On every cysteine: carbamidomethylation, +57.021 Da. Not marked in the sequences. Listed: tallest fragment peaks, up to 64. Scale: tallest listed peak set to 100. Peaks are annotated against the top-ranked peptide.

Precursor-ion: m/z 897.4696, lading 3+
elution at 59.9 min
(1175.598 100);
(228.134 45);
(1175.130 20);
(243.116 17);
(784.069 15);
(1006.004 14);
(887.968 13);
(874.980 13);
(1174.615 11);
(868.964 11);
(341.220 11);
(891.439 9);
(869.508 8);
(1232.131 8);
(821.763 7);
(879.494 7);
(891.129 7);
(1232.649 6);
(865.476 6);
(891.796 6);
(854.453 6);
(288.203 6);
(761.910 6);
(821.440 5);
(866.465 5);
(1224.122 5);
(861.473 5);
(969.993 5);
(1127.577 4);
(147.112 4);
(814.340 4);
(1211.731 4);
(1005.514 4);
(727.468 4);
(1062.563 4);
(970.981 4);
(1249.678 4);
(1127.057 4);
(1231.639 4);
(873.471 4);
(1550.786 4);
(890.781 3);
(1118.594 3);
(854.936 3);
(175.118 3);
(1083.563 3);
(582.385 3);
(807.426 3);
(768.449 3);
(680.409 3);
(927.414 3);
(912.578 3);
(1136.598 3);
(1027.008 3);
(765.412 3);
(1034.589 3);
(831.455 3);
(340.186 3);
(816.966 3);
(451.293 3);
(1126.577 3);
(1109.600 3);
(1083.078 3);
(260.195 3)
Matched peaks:
y19^2: 1175.598
b2: 228.134
y19^3: 784.069
y16^2: 1006.004
b3: 341.220
y20^2: 1232.131
y20^3: 821.763
parent-NH3^3: 891.796
y1: 147.112
y6: 814.340
y17^2: 1062.563
y18^2: 1127.057
b15-H2O^2: 873.471
b6: 680.409
y7: 927.414
IPE internal: 340.186
b14^2: 816.966
b18^2: 1083.078
Suggested sequence: LNIPELPVWKTLVEMLQCESYK
Posterior probability: 0.90
Precursor error: +0.4 ppm | Intensity explained: 48% | Backbone bonds with an ion: 10 of 21 | Neutral mass: 2689.387 Da | Residues the ladder does not order: L1-N2, P7-E14, Q17-C18, E19-Y21

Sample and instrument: Sample details: run type: standard. Fragmented using HCD. The sample consists of synthetic peptides.